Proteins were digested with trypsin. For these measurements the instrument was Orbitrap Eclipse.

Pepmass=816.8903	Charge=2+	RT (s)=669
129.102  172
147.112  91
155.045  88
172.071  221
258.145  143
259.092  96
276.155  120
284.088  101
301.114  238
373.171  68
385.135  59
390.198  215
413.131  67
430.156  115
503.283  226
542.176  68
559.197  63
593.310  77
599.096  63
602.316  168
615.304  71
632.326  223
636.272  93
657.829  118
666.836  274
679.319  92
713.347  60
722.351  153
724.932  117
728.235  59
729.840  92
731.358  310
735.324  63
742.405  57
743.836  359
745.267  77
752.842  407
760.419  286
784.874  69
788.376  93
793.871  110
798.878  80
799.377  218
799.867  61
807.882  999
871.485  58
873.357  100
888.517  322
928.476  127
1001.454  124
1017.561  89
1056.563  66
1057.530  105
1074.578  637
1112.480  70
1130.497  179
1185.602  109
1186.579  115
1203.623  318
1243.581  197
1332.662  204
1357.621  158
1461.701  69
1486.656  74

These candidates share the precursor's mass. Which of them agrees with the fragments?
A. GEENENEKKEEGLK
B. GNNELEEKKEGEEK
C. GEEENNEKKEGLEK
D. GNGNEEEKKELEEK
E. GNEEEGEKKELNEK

The answer is E.

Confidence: firm, 99%
Peak assignments: 147.112 y1, 276.155 y2, 390.198 y3, 503.283 y4, 632.326 y5, 760.419 y6, 888.517 y7, 1017.561 y8, 1074.578 y9, 1203.623 y10, 602.316 y10^2+, 1332.662 y11, 666.836 y11^2+, 1461.701 y12, 731.358 y12^2+, 788.376 y13^2+, 172.071 b2, 301.114 b3, 430.156 b4, 559.197 b5, 745.267 b7, 873.357 b8, 1001.454 b9, 1130.497 b10, 1243.581 b11, 1357.621 b12, 679.319 b12^2+, 1486.656 b13, 743.836 b13^2+, 129.102 y1-H2O, 258.145 y2-H2O, 373.171 y3-NH3, 615.304 y5-NH3, 742.405 y6-H2O, 871.485 y7-NH3, 1056.563 y9-H2O, 1185.602 y10-H2O, 593.310 y10-H2O^2+, 657.829 y11-H2O^2+, 722.351 y12-H2O^2+, 155.045 b2-NH3, 284.088 b3-NH3, 413.131 b4-NH3, 542.176 b5-NH3, 728.235 b7-NH3, 1112.480 b10-H2O, 735.324 b13-NH3^2+, 807.882 parent-H2O^2+, 259.092 int(EE)